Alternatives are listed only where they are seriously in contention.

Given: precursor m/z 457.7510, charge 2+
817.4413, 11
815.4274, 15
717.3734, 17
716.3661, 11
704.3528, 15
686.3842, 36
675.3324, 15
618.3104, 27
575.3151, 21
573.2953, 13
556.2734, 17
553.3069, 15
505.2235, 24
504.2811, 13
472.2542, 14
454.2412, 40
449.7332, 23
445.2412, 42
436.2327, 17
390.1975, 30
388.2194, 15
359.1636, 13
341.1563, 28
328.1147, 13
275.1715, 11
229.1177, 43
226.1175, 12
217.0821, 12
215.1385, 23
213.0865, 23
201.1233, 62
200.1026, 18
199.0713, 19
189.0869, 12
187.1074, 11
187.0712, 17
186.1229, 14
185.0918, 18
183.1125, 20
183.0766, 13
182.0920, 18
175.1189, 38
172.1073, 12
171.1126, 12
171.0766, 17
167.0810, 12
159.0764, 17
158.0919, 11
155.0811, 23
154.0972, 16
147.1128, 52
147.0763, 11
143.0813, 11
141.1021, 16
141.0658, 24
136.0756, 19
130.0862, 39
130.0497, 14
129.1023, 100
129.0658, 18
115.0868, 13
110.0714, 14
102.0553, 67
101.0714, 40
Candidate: VELQGPGSK
How sure: 99%
Modifications: none; Chemical formula: C39H67N11O14; Bond coverage: 6 of 8; Protein's organism: Chlorella vulgaris; Neutral mass: 913.487 Da
Peak identities: Q immonium at 101.07, E immonium at 102.06, y1-18 at 129.10, y1-17 at 130.09, y1 at 147.11, a2 at 201.12, b2 at 229.12, y4 at 388.22, y5 at 445.24, y6-17 at 556.27, y6 at 573.30, y7 at 686.38, y8 at 815.43

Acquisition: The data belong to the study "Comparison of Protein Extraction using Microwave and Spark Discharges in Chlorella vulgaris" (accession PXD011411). Sample from Chlorella vulgaris. Experimental condition: material: whole cells; treatment: spark discharge; extract: pellet; time: directly processed. The proteins had been digested by trypsin. Fragmentation by HCD; spectra measured on Q Exactive.